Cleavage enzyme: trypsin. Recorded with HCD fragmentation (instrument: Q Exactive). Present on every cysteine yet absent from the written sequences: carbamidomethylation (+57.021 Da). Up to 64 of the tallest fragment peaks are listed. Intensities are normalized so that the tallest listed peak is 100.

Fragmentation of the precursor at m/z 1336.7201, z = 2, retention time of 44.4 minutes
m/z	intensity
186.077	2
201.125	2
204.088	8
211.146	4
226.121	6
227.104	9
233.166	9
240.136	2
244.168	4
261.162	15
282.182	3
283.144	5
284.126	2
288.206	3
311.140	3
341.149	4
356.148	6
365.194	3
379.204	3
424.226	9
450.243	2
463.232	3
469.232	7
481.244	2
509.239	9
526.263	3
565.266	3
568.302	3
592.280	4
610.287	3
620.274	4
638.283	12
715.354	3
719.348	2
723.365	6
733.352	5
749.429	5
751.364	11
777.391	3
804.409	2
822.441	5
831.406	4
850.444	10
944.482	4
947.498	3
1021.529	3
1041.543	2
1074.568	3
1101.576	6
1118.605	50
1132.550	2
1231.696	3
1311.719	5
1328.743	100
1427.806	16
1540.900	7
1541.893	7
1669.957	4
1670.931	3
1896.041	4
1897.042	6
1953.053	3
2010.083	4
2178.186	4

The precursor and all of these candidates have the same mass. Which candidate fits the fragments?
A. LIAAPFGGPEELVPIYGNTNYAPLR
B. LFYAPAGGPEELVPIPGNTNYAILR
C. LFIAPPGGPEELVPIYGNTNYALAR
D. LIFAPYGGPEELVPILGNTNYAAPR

B (LFYAPAGGPEELVPIPGNTNYAILR). How many b and y ions match? 1 for A, 17 for B, 1 for C and 0 for D.

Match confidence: firm
Labelled peaks: y2 288.206 | y6 749.429 | y9 1021.529 | y10 1118.605 | y11 1231.696 | y12 1328.743 | y13 1427.806 | y14 1540.900 | y15 1669.957 | y17 1896.041 | y18 1953.053 | y19 2010.083 | y21 2178.186 | b2 261.162 | b3 424.226 | b8 777.391 | b11 1132.550 | y8-NH3 947.498 | y10-NH3 1101.576 | y12-NH3 1311.719 | a2 233.166 | internal-PI 211.146 | internal-PAG 226.121 | internal-PE 227.104 | internal-APA 240.136 | internal-PAGG 283.144 | internal-GPE 284.126 | internal-FY 311.140 | internal-GGPE 341.149 | internal-PEE 356.148 | internal-PEEL 469.232 | internal-PAGGPE 509.239 | internal-PEELV 568.302 | y14 M+1 1541.893 | y17 M+1 1897.042